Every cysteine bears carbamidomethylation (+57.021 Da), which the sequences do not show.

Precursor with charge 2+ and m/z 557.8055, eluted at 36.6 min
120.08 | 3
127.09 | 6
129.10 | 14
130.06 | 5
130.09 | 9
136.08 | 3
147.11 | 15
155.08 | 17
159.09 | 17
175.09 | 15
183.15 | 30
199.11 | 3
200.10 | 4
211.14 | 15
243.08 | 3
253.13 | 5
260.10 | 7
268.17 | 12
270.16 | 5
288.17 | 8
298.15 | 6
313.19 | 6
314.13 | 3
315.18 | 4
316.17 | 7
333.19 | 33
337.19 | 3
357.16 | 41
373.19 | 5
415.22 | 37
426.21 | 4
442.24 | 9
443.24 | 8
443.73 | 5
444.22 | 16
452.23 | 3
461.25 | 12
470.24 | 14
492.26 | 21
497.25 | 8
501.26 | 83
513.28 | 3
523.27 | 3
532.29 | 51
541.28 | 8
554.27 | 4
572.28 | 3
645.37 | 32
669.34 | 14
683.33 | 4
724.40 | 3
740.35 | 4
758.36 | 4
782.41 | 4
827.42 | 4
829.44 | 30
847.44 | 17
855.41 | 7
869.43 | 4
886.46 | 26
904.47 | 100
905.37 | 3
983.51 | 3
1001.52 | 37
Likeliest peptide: LPGW[Oxidation]IAQWK
Certainty: good
Also possible: none
Formula: C55H79N13O12; Monoisotopic mass: 1113.5971 Da; Precursor error: -0.6 ppm; Explained intensity: 73%; Bond coverage: 8 of 8; From protein: Citrate synthase (Fjoh_0367, A5FN11); Residues: 389-397; Protein's organism: Flavobacterium johnsoniae; Observed mass: 1113.596 Da
Peaks accounted for: 127.09 PG-CO internal | 129.10 y1-H2O | 130.09 y1-NH3 | 147.11 y1 | 155.08 PG internal | 159.09 immonium W | 183.15 a2 | 200.10 AQ internal | 211.14 b2 | 260.10 GW[Oxidation] internal | 268.17 b3 | 313.19 IAQ internal | 315.18 y2-H2O | 316.17 y2-NH3 | 333.19 y2 | 357.16 PGW[Oxidation] internal | 373.19 GW[Oxidation]I internal | 442.24 a4 | 443.24 y3-H2O | 444.22 y3-NH3 | 452.23 b4-H2O | 461.25 y3 | 470.24 b4 | 501.26 y8++ | 532.29 y4 | 541.28 PGW[Oxidation]IA internal | 645.37 y5 | 669.34 PGW[Oxidation]IAQ internal | 782.41 b7 | 847.44 y6 | 904.47 y7 | 1001.52 y8

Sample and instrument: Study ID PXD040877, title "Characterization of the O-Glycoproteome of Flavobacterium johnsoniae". This sample is of Flavobacterium johnsoniae UW101 origin. Experimental condition: strain: UW101; extract: SDS-PAGE gel bands, trypsin digest. Enzymatic digestion was performed using trypsin. Instrument | Orbitrap Fusion Lumos.